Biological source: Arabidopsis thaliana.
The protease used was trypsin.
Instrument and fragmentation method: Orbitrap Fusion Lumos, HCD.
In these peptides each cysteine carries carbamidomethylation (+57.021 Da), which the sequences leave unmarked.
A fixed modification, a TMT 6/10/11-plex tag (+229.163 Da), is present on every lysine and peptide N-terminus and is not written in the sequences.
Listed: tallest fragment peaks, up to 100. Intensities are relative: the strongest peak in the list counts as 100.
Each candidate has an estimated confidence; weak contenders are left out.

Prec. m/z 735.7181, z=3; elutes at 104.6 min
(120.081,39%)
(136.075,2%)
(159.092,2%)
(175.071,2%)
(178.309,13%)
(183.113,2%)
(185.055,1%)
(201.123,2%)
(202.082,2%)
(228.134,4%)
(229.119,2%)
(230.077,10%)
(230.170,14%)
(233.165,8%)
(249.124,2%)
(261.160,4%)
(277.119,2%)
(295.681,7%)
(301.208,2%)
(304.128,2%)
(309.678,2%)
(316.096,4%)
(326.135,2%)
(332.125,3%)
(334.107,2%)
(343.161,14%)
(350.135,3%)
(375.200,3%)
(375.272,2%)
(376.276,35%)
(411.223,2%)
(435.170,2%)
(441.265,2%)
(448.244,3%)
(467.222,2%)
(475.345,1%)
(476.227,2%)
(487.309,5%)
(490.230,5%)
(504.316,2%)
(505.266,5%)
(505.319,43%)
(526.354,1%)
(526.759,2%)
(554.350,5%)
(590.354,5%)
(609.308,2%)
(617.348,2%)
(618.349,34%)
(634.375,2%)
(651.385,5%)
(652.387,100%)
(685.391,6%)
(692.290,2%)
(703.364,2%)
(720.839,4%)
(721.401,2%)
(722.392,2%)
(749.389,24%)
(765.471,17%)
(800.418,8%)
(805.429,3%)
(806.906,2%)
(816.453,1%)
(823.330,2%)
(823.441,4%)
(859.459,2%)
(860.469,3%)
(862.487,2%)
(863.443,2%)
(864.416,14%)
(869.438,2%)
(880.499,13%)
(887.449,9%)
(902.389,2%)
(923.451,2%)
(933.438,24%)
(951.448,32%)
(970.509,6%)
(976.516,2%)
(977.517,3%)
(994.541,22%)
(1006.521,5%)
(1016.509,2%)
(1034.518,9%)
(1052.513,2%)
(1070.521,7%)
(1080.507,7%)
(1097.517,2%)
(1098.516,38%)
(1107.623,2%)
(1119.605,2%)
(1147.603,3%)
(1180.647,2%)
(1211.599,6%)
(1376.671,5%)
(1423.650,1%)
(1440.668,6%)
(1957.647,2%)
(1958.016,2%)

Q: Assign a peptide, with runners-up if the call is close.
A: AM[Oxidation]GIMN[Deamidated]SFINDIFEK
Reliability: 0.99

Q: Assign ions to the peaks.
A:
- 120.08: Imm-F
- 201.12: DI-CO internal
- 202.08: ND-CO internal
- 228.13: IN internal
- 229.12: DI internal
- 230.08: ND internal
- 230.17: cleaved tag
- 233.17: FI-CO internal
- 249.12: FE-CO internal
- 261.16: FI internal
- 277.12: FE internal
- 301.21: b1
- 316.10: MN[Deamidated]S-H2O internal
- 332.13: N[Deamidated]SF-H2O internal
- 334.11: MN[Deamidated]S internal
- 343.16: IND internal
- 350.14: N[Deamidated]SF internal
- 376.28: y1
- 441.27: b3-CH4SO
- 448.24: b2
- 487.31: y2-H2O
- 490.23: FIND internal
- 505.27: b3
- 505.32: y2
- 554.35: b4-CH4SO
- 590.35: a4
- 618.35: b4
- 634.38: y3-H2O
- 652.39: y3
- 685.39: b5-CH4SO
- 749.39: b5
- 765.47: y4
- 800.42: b6-CH4SO
- 862.49: y5-H2O
- 864.42: b6
- 880.50: y5
- 887.45: b7-CH4SO
- 923.45: a7
- 933.44: b7-H2O
- 951.45: b7
- 977.52: y6-NH3
- 994.54: y6
- 1034.52: b8-CH4SO
- 1070.52: a8
- 1080.51: b8-H2O
- 1098.52: b8
- 1107.62: y7
- 1147.60: b9-CH4SO
- 1211.60: b9
- 1376.67: b11-CH4SO
- 1423.65: b11-NH3
- 1440.67: b11